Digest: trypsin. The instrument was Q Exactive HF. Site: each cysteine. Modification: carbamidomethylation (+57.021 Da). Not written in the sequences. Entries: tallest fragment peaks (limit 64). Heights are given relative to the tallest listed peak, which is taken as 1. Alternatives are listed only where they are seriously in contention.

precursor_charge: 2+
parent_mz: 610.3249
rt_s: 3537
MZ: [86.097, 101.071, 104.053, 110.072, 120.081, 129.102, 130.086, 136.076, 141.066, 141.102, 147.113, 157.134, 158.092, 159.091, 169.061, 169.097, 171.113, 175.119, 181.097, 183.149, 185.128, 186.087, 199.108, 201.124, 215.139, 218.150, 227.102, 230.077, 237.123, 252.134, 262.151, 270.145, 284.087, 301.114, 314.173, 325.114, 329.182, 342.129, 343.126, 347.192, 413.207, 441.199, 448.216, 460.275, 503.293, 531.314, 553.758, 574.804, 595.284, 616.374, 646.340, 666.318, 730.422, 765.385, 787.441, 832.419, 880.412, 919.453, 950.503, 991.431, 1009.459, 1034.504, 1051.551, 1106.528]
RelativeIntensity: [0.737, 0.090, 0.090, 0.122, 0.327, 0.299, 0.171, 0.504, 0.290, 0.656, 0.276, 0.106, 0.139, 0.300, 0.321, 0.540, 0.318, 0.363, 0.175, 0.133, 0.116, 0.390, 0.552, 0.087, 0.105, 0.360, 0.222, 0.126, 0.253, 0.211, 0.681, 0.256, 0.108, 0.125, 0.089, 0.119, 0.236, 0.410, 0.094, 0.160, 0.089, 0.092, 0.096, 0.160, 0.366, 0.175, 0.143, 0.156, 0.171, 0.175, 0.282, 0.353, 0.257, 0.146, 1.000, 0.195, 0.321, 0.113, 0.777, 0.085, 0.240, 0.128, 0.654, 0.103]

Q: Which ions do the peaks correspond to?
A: 787.441 -> y(7) | 950.503 -> y(8) | 86.097 -> immonium L/I | 141.102 -> a(2) | 1051.551 -> y(9) | 199.108 -> PT internal | 169.097 -> b(2) | 136.076 -> immonium Y | 503.293 -> y(4) | 175.119 -> y(1) | 171.113 -> PT-CO internal | 730.422 -> y(6) | 270.145 -> b(3) | 329.182 -> ISQ internal | 252.134 -> b(3)-H2O | 181.097 -> PT-H2O internal | 616.374 -> y(5) | 574.804 -> y(10) 2+ | 158.092 -> y(1)-NH3 | 448.216 -> YGNI internal | 101.071 -> immonium Q | 201.124 -> IS internal

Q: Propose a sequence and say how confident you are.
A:
  APTYGNISQLR: confident

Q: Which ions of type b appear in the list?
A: b2 and b3.

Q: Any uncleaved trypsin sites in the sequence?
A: The peptide contains none.